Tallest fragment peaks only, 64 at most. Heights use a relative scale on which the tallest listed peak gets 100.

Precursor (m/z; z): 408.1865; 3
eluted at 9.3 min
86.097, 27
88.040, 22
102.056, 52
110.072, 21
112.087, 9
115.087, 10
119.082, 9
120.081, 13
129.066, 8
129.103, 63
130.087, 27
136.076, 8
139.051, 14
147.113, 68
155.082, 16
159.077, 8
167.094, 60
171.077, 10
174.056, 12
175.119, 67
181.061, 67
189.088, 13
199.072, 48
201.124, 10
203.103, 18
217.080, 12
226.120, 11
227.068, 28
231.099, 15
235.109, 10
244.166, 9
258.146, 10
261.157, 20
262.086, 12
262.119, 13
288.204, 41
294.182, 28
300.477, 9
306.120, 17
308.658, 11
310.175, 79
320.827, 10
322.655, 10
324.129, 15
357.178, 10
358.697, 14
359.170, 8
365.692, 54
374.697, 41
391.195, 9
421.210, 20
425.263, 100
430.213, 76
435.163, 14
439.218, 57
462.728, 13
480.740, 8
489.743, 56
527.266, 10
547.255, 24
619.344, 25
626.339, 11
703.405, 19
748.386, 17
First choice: EDTEEH(cam)HLR (prob. 90%)
Modified residues: carbamidomethylation on H6 | Elemental formula: C49H75N17O20 | Theoretical neutral mass: 1221.5374 Da | Explained intensity: 54% | Cleavages seen: 8 of 8 | Observed mass: 1221.538 Da | Order taken from the database: none
Assigned peaks:
175.12,y1+
288.20,y2+
425.26,y3+
619.34,y4+
310.18,y4++
748.39,y5+
374.70,y5++
439.22,y6++
489.74,y7++
547.26,y8++
365.69,y5-H2O++
430.21,y6-H2O++
480.74,y7-H2O++
227.07,b2-H2O+
102.06,a1+
217.08,a2+
203.10,internal-TE-CO
231.10,internal-TE
306.12,internal-EH(cam)-H2O
324.13,internal-EH(cam)
86.10,immonium L/I
88.04,immonium D
110.07,immonium H
112.09,immonium R-NH3

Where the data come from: Sample species: Homo sapiens. Recorded for this sample: time: 7 h; method: label-free. The digest was prepared with trypsin. Ion dissociation was performed by HCD.